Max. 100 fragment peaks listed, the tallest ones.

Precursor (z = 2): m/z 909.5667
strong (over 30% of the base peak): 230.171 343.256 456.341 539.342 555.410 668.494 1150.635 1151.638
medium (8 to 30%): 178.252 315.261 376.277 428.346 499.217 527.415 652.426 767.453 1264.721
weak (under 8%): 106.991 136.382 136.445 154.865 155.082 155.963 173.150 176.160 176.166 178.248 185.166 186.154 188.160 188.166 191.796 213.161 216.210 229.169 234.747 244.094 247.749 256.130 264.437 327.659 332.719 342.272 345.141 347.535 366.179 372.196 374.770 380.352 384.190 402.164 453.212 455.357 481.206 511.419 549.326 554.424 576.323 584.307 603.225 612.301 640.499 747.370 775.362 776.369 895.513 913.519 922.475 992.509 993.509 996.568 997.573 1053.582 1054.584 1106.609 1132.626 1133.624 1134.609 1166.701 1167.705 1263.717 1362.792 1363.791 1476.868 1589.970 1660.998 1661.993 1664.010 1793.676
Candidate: [TMT6plex]-LIVIPGTQDIYK[TMT6plex] (near certain)
Molecular formula: C80[13C]8H146N16[15N]2O22 | Calculated monoisotopic mass: 1817.1068 Da | Explained intensity: 73% | Protein: 3-isopropylmalate dehydratase large subunit (leuC, Q24XT4) | Organism: Desulfitobacterium hafniense | Residues whose order the peaks leave open: none
Fragment annotation:
- 376.28: y1
- 539.34: y2
- 652.43: y3
- 767.45: y4
- 895.51: y5
- 996.57: y6
- 1053.58: y7
- 1150.64: y8
- 1263.72: y9
- 1362.79: y10
- 343.26: b1
- 456.34: b2
- 555.41: b3
- 668.49: b4
- 1166.70: b9
- 1132.63: y8-H2O
- 315.26: a1
- 428.35: a2
- 527.42: a3
- 640.50: a4
- 155.08: PG internal
- 185.17: IV-CO internal
- 213.16: IV internal
- 244.09: QD internal
- 256.13: PGT internal
- 345.14: TQD internal
- 384.19: PGTQ internal
- 402.16: GTQD internal
- 499.22: PGTQD internal
- 612.30: PGTQDI internal
- 230.17: whole tag
- 997.57: y6 iso1
- 1054.58: y7 iso1

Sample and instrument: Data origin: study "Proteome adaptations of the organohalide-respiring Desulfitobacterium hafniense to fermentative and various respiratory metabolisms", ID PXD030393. Species of origin: Desulfitobacterium hafniense DCB-2. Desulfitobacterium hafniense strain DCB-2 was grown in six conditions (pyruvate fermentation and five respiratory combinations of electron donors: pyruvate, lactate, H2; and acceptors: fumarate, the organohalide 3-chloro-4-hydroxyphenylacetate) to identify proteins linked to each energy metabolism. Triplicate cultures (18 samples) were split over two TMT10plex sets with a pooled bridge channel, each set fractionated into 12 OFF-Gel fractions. The sample: strain: DCB-2; material: cells; extract: OFF-Gel peptide fraction; fraction: 06. Proteolysis was carried out with trypsin. Run on Orbitrap Fusion Lumos, fragmented with HCD.